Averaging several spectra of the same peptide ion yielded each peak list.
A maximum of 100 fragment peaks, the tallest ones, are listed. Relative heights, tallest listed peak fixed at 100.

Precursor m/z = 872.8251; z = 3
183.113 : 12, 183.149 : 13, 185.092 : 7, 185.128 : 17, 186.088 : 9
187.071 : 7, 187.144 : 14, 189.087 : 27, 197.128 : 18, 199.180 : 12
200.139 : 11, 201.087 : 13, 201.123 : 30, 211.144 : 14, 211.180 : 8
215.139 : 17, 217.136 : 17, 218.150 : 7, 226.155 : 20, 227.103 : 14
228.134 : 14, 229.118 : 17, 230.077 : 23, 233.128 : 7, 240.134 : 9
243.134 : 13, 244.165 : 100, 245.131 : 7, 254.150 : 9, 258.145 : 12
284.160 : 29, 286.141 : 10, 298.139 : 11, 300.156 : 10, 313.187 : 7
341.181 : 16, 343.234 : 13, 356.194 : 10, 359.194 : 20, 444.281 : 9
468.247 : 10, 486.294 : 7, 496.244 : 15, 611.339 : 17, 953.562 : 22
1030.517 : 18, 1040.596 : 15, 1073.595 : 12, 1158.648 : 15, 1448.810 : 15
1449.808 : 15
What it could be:
1) TSLGIDNLQLILASHSPLLATDVPK, probability 0.90
Modifications: none
Elemental formula: C117H198N30O37
Monoisotopic mass: 2615.4534 Da
Intensity explained: 44%
Backbone bonds with an ion: 7 of 24
Stretches of unproven order: T1-S2, L3-G4, I5-I11, L12-H15, P17-D22, P24-K25
Peak annotations: b2 = 189.087; y2-H2O = 226.155; internal SLG-H2O = 240.134; y2 = 244.165; internal SLG = 258.145; b3-H2O = 284.160; internal GID = 286.141; b4-H2O = 341.181; y3 = 343.234; internal NLQ = 356.194; b4 = 359.194; internal PLLATD = 611.339; y9 = 953.562; y10 = 1040.596; y14 = 1448.810; y14 iso1 = 1449.808

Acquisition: Source organism: Escherichia coli. Frag. method: HCD.